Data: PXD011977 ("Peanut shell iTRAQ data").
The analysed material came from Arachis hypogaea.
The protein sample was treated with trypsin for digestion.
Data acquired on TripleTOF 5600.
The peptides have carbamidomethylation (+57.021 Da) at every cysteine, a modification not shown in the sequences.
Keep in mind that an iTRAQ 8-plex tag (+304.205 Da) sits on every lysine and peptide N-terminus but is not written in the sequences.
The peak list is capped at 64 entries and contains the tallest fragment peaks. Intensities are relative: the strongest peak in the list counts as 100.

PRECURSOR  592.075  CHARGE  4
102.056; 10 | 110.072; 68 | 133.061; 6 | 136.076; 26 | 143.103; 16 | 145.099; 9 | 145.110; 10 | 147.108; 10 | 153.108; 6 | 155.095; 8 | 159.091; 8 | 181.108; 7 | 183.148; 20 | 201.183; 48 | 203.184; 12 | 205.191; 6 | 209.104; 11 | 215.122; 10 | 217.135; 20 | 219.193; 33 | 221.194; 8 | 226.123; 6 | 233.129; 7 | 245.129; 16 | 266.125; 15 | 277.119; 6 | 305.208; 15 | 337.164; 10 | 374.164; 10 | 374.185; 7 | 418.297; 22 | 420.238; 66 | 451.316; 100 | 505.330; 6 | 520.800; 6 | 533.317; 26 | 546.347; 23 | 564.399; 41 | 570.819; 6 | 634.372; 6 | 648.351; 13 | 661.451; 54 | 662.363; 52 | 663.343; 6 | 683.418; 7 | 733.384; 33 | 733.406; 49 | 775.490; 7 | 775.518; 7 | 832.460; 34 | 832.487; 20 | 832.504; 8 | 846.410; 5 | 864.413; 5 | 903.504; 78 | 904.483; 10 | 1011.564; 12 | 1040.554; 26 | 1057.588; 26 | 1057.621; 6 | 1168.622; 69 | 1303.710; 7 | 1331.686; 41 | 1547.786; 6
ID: DLEAVAHQYPFEPLK
Estimated confidence: confident
Elemental formula: C96[13C]14H169N25[15N]2O30; Intensity explained: 60%; Bond coverage: 12 of 14; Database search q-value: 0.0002
Peak annotations: 451.316 -> y1, 903.504 -> b6, 1168.622 -> b8, 110.072 -> Imm-H, 420.238 -> b1, 661.451 -> y3, 662.363 -> b3, 733.406 -> b4, 564.399 -> y2, 1331.686 -> b9, 832.460 -> b5, 1040.554 -> b7, 136.076 -> Imm-Y, 533.317 -> b2, 245.129 -> int(PF), 266.125 -> int(HQ), 209.104 -> int(AH), 181.108 -> int(AH-28), 277.119 -> int(FE), 505.330 -> a2, 634.372 -> a3